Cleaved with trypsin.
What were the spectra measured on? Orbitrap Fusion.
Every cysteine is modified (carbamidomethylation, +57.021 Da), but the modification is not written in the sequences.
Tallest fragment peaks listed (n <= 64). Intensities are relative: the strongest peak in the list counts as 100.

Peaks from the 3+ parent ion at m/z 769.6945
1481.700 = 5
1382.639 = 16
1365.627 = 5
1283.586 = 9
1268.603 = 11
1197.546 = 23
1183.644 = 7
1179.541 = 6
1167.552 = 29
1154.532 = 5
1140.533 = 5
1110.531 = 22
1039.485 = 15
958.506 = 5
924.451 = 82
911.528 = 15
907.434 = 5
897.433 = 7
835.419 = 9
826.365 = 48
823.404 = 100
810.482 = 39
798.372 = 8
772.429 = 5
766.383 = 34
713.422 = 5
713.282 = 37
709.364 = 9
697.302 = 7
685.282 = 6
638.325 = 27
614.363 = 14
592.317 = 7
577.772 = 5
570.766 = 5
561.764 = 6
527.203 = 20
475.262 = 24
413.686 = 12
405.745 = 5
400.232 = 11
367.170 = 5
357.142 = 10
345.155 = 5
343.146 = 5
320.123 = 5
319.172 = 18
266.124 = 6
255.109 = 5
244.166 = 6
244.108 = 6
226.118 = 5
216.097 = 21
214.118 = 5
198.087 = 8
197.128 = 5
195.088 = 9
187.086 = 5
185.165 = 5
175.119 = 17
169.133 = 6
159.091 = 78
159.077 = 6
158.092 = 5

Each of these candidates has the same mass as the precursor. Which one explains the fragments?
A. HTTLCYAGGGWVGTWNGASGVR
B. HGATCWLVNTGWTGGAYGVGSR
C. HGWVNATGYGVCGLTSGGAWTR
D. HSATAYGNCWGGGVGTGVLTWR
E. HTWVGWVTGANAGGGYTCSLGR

Candidate B: HGATCWLVNTGWTGGAYGVGSR.

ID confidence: 0.99
Fragment assignments: 158.092 y1-NH3 | 159.077 internal TG | 159.091 imm W | 175.119 y1 | 195.088 b2 | 198.087 internal NT-H2O | 214.118 internal VN | 216.097 internal NT | 244.108 internal GW | 266.124 b3 | 319.172 y3 | 345.155 internal TGW | 357.142 b6++ | 367.170 b4 | 400.232 y4-H2O | 413.686 b7++ | 475.262 y5 | 527.203 b5 | 561.764 b10-H2O++ | 570.766 b10++ | 638.325 y6 | 685.282 a6 | 709.364 y7 | 713.282 b6 | 766.383 y8 | 798.372 a7 | 823.404 y9 | 826.365 b7 | 924.451 y10 | 1039.485 b9 | 1110.531 y11 | 1140.533 b10 | 1167.552 y12 | 1179.541 b11-H2O | 1197.546 b11 | 1268.603 y13 | 1382.639 y14 | 1481.700 y15